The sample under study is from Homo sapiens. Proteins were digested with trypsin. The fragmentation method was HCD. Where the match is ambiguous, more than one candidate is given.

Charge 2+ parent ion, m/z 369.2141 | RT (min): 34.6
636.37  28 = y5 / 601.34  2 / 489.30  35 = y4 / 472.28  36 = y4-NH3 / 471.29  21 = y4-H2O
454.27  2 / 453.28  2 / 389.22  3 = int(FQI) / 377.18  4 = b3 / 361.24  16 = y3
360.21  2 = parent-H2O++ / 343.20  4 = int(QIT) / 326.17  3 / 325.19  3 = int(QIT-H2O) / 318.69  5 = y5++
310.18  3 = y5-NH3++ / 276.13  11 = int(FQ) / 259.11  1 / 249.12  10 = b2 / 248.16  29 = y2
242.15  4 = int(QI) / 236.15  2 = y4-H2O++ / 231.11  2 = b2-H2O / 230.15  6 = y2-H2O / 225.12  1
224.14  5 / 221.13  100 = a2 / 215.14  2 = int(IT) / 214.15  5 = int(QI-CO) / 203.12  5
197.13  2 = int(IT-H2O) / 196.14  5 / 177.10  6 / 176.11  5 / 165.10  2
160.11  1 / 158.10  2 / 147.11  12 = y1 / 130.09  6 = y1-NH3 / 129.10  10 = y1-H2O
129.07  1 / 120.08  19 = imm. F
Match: TFQITK (low, 50%) / TFQLTK (low, 50%)